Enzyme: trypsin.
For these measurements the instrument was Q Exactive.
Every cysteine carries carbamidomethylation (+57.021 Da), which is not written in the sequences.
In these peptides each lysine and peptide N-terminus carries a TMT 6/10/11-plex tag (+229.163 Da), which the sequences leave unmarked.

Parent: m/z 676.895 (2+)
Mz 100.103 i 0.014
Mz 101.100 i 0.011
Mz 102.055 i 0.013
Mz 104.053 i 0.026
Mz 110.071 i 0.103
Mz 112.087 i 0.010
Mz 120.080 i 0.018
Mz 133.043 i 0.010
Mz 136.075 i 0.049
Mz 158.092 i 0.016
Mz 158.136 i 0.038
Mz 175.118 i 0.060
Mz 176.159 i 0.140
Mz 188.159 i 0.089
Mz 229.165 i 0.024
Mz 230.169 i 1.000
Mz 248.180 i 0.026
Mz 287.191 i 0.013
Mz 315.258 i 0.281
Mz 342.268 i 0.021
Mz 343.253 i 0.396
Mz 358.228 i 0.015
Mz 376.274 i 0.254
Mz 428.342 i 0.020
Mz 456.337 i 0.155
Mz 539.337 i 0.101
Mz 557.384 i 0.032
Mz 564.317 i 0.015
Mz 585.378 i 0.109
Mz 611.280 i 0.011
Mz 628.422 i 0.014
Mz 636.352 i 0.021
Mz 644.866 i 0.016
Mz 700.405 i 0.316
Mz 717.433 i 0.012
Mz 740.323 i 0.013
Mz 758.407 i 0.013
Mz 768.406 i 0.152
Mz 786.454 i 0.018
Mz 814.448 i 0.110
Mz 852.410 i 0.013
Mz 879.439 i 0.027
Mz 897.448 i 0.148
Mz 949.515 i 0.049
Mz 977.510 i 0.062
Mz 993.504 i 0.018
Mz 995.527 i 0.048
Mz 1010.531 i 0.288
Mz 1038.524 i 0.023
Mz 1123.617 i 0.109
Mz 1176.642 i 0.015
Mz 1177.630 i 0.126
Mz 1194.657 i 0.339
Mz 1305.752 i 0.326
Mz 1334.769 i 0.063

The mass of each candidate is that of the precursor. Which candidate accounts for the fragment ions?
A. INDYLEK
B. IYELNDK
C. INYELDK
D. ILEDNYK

Choice D (ILEDNYK). How many b and y ions does each candidate match? 4 for A, 4 for B, 4 for C and 11 for D.

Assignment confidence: very high, 99%
What each peak is: 376.274 [y(1) +K] | 539.337 [y(2) +Y] | 768.406 [y(4) +DN] | 897.448 [y(5) +E] | 1010.531 [y(6) +L] | 343.253 [b(1) +I] | 456.337 [b(2) +L] | 585.378 [b(3) +E] | 700.405 [b(4) +D] | 814.448 [b(5) +N] | 977.510 [b(6) +Y] | 636.352 [y(3)-NH3] | 879.439 [y(5)-H2O] | 993.504 [y(6)-NH3] | 315.258 [a(1)] | 428.342 [a(2)] | 557.384 [a(3)] | 786.454 [a(5)] | 949.515 [a(6)] | 102.055 [imm(E)] | 136.075 [imm(Y)] | 230.169 [whole tag]